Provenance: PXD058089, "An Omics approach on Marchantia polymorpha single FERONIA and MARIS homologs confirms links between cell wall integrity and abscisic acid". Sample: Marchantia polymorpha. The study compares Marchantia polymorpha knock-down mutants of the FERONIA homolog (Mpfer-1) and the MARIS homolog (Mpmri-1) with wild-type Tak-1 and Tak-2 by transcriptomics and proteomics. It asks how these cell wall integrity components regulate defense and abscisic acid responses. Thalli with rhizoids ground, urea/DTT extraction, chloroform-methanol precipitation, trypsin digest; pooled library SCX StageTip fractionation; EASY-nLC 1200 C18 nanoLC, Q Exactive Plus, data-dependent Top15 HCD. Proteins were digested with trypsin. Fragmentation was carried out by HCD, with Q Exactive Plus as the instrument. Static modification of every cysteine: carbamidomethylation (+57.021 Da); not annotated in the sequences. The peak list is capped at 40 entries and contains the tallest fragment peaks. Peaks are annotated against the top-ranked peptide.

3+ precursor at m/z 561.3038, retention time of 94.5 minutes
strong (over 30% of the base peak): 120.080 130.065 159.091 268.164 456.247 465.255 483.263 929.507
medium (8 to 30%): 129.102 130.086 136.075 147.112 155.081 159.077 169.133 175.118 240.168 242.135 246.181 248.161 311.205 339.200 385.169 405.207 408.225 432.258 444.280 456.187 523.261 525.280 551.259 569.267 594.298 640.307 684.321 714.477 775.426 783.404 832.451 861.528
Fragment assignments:
ion	m/z
y1-H2O	129.102
y1-NH3	130.086
y1	147.112
int. PG	155.081
int. GT	159.077
W immonium	159.091
y2	246.181
int. LPG	268.164
int. PGLA	339.200
int. PGTE	385.169
y3	432.258
y8-H2O 2+	456.247
y8 2+	465.255
b5-H2O	551.259
b5	569.267
y6	775.426
y7	832.451
y8	929.507
What it could be: {"WDLPGLAPGTELWVK": "99%"}
Modified residues: none | Monoisotopic mass: 1680.8875 Da | Error: +1.2 ppm | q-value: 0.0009 | Neutral mass: 1680.890 Da | Residues whose order the peaks leave open: W1-G5, L6-A7, T10-L12